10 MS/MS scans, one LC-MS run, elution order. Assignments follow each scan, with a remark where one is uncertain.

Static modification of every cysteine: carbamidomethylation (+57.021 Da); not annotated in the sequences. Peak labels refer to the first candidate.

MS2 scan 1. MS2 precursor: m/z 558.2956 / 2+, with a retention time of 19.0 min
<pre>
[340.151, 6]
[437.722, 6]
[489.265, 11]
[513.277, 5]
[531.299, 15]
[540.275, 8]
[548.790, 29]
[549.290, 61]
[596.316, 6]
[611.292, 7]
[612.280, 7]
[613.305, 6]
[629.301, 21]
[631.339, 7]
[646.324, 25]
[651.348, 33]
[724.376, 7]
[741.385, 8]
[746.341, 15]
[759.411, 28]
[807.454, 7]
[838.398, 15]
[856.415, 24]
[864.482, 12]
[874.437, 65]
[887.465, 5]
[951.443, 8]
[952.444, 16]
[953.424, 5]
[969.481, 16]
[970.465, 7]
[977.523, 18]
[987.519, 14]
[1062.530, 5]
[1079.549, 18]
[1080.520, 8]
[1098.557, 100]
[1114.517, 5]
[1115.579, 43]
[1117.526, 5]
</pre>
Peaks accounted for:
| m/z | ion |
|---|---|
| 531.299 | y4 |
| 646.324 | y5 +D |
| 759.411 | y6 +I |
| 874.437 | y7 +D |
| 437.722 | y7++ |
| 987.519 | y8 +I |
| 741.385 | b6 |
| 969.481 | b8 +NN |
| 629.301 | y5-NH3 |
| 340.151 | b3-NH3 |
| 838.398 | b7-NH3 |
| 952.444 | b8-NH3 |
| 549.290 | precursor-H2O++ |
| 1115.579 | precursor |
Putative IDs:
1. QIDIDRNNK 99%
Formula: C45H78N16O17
Bond coverage: 7 of 8
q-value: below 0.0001
Protein: T9SS C-terminal target domain-containing protein (D1632_01350, A0A3M7LEQ2)
Position in protein: 278-286
Measured neutral mass: 1114.577 Da
Order not shown by the fragments: none

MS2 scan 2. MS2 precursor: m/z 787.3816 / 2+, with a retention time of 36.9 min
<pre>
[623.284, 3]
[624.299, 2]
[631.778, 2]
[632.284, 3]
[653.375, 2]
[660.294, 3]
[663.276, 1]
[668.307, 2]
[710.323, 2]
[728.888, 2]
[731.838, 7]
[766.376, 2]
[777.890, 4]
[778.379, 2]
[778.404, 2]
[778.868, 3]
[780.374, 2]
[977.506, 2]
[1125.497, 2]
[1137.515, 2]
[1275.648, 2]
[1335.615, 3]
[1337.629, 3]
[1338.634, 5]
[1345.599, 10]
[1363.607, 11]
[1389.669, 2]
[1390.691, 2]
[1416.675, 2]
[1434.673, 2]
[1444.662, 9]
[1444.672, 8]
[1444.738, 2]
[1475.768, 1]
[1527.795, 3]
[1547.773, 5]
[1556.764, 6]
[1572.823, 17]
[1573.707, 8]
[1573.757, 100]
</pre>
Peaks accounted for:
| m/z | ion |
|---|---|
| 624.299 | y6 |
| 1137.515 | y11 |
| 1337.629 | y13 +SL |
| 778.379 | precursor-H2O++ |
| 778.868 | precursor-NH3++ |
| 1573.757 | precursor |
Putative IDs:
1. HVSLDGNNLGFMGGR 60%
Measured neutral mass: 1572.749 Da

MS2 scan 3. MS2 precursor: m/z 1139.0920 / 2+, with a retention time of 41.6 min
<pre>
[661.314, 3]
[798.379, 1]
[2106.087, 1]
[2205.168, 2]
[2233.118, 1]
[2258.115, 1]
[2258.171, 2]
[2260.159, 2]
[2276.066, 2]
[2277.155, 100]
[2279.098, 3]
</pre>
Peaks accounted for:
| m/z | ion |
|---|---|
| 661.314 | y6 |
| 798.379 | y7 +H |
| 2277.155 | precursor |
Putative IDs:
1. TPMTLGHSTVDLIIHPDNTSK 60%
Measured neutral mass: 2276.169 Da

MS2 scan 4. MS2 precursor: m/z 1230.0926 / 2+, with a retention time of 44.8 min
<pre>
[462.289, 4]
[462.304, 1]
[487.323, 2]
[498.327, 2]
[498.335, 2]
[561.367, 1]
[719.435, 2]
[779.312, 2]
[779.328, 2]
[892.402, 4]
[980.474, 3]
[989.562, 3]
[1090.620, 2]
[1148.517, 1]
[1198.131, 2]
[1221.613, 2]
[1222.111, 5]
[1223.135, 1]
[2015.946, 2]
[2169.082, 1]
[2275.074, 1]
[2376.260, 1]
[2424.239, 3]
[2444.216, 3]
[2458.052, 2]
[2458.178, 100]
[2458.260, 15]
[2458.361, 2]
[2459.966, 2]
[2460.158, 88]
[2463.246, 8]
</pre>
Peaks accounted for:
| m/z | ion |
|---|---|
| 462.289 | y4 |
| 561.367 | y5 +V |
| 719.435 | y7 +SA |
| 989.562 | y10 +GNV |
| 1090.620 | y11 +T |
| 779.328 | b7 |
| 892.402 | b8 +I |
| 1221.613 | precursor-NH3++ |
| 1222.111 | precursor-NH3++ iso1 |
Putative IDs:
1. EYATGQEIGSADFTGNVSAVTITK 90%
Formula: C106H167N27O40
Bond coverage: 7 of 23
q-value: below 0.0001
Measured neutral mass: 2458.171 Da
Order not shown by the fragments: E1-E7, G9-F13, G15-V17, S18-A19, T21-K24

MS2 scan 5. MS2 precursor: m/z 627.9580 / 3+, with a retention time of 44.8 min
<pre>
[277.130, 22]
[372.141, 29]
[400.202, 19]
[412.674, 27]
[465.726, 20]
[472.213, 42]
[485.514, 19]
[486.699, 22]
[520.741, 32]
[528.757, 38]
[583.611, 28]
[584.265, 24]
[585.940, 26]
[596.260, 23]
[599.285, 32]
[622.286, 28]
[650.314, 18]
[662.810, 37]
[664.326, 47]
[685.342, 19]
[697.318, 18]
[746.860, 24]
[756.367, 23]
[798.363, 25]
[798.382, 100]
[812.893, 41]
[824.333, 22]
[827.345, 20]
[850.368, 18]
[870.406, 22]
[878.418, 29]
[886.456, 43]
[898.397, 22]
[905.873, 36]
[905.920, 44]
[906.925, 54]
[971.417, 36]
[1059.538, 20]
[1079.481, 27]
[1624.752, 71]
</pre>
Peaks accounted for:
| m/z | ion |
|---|---|
| 798.382 | y6 |
| 662.810 | y10++ |
| 1624.752 | y12 +NW |
| 812.893 | y12++ |
| 905.920 | y14++ +GE |
| 824.333 | b7 |
| 412.674 | b7++ |
| 971.417 | b8 +F |
| 746.860 | y11-H2O++ |
| 584.265 | b10-H2O++ |
| 622.286 | precursor-NH3+++ |
Putative IDs:
1. AGENWHEFITYCLNK 90%
Formula: C85H120N22O25S
Bond coverage: 6 of 14
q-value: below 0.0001
Protein: UDP-N-acetylenolpyruvoylglucosamine reductase (murB, A0A3M7LA59)
Position in protein: 88-102
Measured neutral mass: 1880.852 Da
Order not shown by the fragments: G2-E3, N4-W5, H6-E7, T10-K15

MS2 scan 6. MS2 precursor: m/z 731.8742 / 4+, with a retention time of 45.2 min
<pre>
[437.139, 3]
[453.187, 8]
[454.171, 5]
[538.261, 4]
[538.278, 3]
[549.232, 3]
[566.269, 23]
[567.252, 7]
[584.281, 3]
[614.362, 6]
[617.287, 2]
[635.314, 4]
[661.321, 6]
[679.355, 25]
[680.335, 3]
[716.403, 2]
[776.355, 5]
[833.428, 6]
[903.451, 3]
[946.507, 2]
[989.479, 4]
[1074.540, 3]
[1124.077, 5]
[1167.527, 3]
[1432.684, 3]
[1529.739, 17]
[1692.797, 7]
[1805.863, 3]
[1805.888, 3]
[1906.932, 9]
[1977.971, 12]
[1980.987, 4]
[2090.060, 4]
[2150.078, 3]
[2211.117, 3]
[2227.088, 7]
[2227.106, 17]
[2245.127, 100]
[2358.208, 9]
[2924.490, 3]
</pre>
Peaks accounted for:
| m/z | ion |
|---|---|
| 661.321 | y6 |
| 776.355 | y7 +D |
| 1167.527 | y10 +YDI |
| 1432.684 | y12 +HK |
| 1529.739 | y13 +P |
| 1692.797 | y14 +Y |
| 1805.888 | y15 +L |
| 903.451 | y15++ |
| 1906.932 | y16 +T |
| 1977.971 | y17 +A |
| 989.479 | y17++ |
| 1074.540 | y19++ +GI |
| 2245.127 | y20 +P |
| 2358.208 | y21 +I |
| 454.171 | b4 |
| 567.252 | b5 +L |
| 680.335 | b6 +I |
| 679.355 | b18+++ |
| 2227.106 | y20-H2O |
| 437.139 | b4-NH3 |
Putative IDs:
1. (-17.03)-QNNNLIPGIATLYPHKYDIDANNQSK 99%
Formula: C129H198N36O42
Bond coverage: 14 of 25
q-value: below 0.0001
Protein: T9SS C-terminal target domain-containing protein (D1632_04235, A0A3M7LEM2)
Position in protein: 186-211
Measured neutral mass: 2923.468 Da
Order not shown by the fragments: Q1-N4, G8-I9, H15-K16, Y17-D18, A21-K26

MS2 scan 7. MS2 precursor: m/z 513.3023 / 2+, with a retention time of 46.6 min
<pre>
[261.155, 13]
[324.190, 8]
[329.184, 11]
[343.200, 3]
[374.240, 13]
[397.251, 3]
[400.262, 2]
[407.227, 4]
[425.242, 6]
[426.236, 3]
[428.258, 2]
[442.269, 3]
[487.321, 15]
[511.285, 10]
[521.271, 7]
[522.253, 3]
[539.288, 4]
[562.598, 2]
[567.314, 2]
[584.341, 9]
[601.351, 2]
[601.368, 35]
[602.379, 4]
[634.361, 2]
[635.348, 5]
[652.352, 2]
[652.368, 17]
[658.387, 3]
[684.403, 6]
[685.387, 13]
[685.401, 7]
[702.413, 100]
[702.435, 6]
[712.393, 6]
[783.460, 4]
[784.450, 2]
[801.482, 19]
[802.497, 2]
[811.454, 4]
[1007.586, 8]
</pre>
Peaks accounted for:
| m/z | ion |
|---|---|
| 261.155 | y2 +NK |
| 374.240 | y3 +I |
| 487.321 | y4 +L |
| 601.368 | y5 +N |
| 702.413 | y6 +T |
| 801.482 | y7 +V |
| 324.190 | b3 +(-17.03)-QIV |
| 425.242 | b4 +T |
| 539.288 | b5 +N |
| 652.368 | b6 +L |
| 584.341 | y5-NH3 |
| 684.403 | y6-H2O |
| 685.387 | y6-NH3 |
| 343.200 | y6-NH3++ |
| 783.460 | y7-H2O |
| 784.450 | y7-NH3 |
| 407.227 | b4-H2O |
| 521.271 | b5-H2O |
| 522.253 | b5-NH3 |
| 634.361 | b6-H2O |
| 635.348 | b6-NH3 |
| 511.285 | a5 |
| 329.184 | internal TNL |
| 442.269 | internal TNLI |
Putative IDs:
1. (-17.03)-QIVTNLINK 99%
Formula: C46H80N12O14
Bond coverage: 6 of 8
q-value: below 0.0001
Protein: T9SS C-terminal target domain-containing protein (D1632_15930, A0A3M7L8W7)
Position in protein: 397-405
Measured neutral mass: 1024.590 Da
Order not shown by the fragments: Q1-I2, N8-K9

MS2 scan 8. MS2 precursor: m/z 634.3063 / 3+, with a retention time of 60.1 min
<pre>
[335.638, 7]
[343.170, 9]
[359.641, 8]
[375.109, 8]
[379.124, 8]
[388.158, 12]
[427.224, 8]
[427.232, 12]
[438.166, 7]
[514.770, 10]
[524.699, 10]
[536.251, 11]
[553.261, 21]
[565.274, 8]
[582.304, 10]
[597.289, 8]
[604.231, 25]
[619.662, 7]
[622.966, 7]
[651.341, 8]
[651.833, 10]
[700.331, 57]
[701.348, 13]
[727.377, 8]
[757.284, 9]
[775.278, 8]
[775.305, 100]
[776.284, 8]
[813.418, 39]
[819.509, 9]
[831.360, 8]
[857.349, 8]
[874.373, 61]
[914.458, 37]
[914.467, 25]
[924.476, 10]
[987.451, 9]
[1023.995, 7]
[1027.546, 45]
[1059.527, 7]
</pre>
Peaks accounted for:
| m/z | ion |
|---|---|
| 553.261 | y4 |
| 700.331 | y5 +F |
| 813.418 | y6 +L |
| 914.458 | y7 +T |
| 1027.546 | y8 +L |
| 604.231 | b5 |
| 359.641 | b6++ +N |
| 775.305 | b7 +G |
| 388.158 | b7++ |
| 874.373 | b8 +V |
| 987.451 | b9 +L |
| 757.284 | b7-H2O |
| 857.349 | b8-NH3 |
| 536.251 | b10-NH3++ |
Putative IDs:
1. HFMGMNGVLTLFENYK 99%
Formula: C87H129N21O23S2
Bond coverage: 8 of 15
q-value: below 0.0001
Measured neutral mass: 1899.897 Da
Order not shown by the fragments: H1-M5, E13-K16

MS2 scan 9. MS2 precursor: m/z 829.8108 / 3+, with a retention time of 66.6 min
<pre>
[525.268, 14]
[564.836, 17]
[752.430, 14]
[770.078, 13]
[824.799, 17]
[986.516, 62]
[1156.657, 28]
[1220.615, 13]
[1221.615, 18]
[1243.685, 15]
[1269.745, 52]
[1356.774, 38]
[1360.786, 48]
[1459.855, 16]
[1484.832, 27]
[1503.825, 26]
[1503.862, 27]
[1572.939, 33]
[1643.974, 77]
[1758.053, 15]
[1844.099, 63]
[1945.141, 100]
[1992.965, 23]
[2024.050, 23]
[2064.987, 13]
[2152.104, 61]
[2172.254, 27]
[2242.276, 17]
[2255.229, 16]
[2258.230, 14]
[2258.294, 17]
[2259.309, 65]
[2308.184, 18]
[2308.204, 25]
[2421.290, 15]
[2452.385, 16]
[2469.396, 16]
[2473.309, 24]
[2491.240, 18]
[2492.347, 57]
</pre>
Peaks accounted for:
| m/z | ion |
|---|---|
| 1360.786 | y12 |
| 1459.855 | y13 +V |
| 1572.939 | y14 +I |
| 1643.974 | y15 +A |
| 1844.099 | y17 +SI |
| 1945.141 | y18 +T |
| 2172.254 | y20 +NL |
| 2259.309 | y21 +S |
| 2242.276 | y21-NH3 |
| 525.268 | b5-H2O |
Putative IDs:
1. EVSNLTSIAIVPSVTKDFVNILK 90%
Formula: C113H191N27O35
Bond coverage: 8 of 22
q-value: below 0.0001
Protein: T9SS C-terminal target domain-containing protein (D1632_02840, A0A3M7LHX8)
Position in protein: 629-651
Measured neutral mass: 2486.411 Da
Order not shown by the fragments: E1-V2, N4-L5, S7-I8, P12-K23
Apparently also in the isolation window: KLAASEKSEVIISFPNSEGILEK (3+, m/z 830.45): y9 986.516, b11 1156.657, y11 1220.615, b12 1269.745, b13 1356.774

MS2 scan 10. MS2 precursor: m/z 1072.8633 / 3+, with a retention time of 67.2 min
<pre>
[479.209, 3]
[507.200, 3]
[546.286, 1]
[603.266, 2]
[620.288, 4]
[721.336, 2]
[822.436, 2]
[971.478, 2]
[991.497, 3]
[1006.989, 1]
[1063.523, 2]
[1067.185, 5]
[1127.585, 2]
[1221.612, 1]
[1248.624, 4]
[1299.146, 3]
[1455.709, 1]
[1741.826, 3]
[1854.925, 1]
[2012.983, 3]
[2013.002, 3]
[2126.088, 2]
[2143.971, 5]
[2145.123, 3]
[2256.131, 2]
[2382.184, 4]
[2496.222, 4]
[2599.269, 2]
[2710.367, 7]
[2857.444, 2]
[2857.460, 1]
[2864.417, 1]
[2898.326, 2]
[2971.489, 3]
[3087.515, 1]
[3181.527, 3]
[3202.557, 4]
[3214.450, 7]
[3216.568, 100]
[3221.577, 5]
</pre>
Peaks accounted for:
| m/z | ion |
|---|---|
| 1741.826 | y16 |
| 1854.925 | y17 +L |
| 971.478 | y18++ +S |
| 2012.983 | y19 +A |
| 1006.989 | y19++ |
| 2126.088 | y20 +I |
| 1063.523 | y20++ |
| 1127.585 | y21++ +Q |
| 2382.184 | y22 +Q |
| 2496.222 | y23 +N |
| 1248.624 | y23++ |
| 1299.146 | y24++ +T |
| 2710.367 | y25 +L |
| 2857.444 | y26 +F |
| 2971.489 | y27 +N |
| 507.200 | b4 |
| 620.288 | b5 +L |
| 721.336 | b6 +T |
| 603.266 | b5-NH3 |
| 479.209 | a4 |
| 1067.185 | precursor-NH3+++ |
| 3216.568 | precursor |
Putative IDs:
1. MNNFLTNQQIASLVDAIQSAEEHSTGEIR 90%
Formula: C135H218N40O49S
Bond coverage: 12 of 28
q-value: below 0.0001
Measured neutral mass: 3215.568 Da
Order not shown by the fragments: M1-N2, V14-R29

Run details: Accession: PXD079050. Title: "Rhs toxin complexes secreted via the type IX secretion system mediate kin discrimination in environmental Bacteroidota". Source organism: Chryseobacterium nematophagum. Sample conditions: material: culture supernatant (secreted proteins); genotype: wild type; time: overnight culture; extract: TCA precipitation. The digestion used trypsin. The spectra were recorded on timsTOF HT.